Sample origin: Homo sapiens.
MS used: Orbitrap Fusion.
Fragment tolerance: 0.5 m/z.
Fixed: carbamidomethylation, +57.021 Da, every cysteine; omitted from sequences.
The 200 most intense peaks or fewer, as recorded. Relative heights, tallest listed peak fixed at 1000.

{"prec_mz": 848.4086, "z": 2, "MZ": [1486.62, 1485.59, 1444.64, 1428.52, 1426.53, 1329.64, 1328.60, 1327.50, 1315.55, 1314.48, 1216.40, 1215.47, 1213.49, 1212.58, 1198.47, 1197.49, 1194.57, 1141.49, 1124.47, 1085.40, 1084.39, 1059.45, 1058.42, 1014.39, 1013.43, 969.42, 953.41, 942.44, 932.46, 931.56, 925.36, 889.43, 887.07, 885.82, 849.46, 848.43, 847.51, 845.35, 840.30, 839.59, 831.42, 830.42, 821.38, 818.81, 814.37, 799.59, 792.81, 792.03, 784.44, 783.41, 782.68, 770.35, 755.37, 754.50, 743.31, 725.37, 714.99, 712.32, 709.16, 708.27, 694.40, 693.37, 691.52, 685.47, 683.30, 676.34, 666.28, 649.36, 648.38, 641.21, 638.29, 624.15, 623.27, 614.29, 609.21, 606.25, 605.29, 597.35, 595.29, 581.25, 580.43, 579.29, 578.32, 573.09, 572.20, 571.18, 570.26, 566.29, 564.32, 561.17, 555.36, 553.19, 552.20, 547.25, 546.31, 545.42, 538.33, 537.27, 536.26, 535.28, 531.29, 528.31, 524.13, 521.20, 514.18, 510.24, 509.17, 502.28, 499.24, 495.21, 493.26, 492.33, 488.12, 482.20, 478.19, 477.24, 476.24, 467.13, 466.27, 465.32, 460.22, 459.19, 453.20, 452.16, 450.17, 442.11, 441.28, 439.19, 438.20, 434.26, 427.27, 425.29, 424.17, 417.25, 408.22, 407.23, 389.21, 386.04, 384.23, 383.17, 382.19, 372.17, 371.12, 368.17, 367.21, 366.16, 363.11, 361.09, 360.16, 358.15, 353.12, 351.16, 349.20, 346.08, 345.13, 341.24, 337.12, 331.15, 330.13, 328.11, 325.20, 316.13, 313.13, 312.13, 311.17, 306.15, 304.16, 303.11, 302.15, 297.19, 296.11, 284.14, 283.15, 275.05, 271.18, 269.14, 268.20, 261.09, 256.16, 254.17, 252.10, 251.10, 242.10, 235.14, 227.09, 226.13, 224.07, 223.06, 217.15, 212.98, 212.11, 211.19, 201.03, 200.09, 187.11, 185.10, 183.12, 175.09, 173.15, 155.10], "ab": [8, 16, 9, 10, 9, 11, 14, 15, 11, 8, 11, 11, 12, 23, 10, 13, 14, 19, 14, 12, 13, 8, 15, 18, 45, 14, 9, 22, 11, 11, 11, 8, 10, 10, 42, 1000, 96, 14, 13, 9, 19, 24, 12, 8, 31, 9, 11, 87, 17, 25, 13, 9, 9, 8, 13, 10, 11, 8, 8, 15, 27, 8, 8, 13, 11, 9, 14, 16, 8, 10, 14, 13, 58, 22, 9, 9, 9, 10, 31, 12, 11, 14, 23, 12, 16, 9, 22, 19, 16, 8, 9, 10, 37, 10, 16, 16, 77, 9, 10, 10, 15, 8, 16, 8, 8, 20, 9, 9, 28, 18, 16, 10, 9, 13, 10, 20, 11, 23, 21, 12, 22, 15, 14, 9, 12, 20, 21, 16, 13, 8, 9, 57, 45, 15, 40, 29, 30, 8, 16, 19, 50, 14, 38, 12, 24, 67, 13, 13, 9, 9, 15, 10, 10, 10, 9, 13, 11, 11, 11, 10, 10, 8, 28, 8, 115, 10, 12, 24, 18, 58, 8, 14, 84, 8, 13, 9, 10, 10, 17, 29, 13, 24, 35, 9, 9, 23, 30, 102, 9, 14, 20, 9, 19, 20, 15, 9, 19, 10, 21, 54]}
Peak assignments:
mz,ion
155.10,y1
254.17,y2
499.24,y4
614.29,y5
743.31,y6
814.37,y7
942.44,y8
1013.43,y9
1141.49,y10
1212.58,y11
1327.50,y12
1428.52,y13
1485.59,y14
792.03,y15(2+)
211.19,b2
268.20,b3
555.36,b6
683.30,b7
754.50,b8
953.41,b10
1197.49,b12
466.27,b5-H2O
666.28,b7-NH3
183.12,a2
341.24,a4
839.59,precursor-H2O(2+)
1014.39,y9 iso1
1198.47,b12 iso1
1213.49,y11 iso1
1486.62,y14 iso1
First choice: IPGTDAQAQAEDMNVK(+8.01) (prob. 0.99)
Formula: C63[13C]6H114N18[15N]2O27S
Precursor error: +0.1 ppm
Bond coverage: 14 of 15
Stretches of unproven order: M13-N14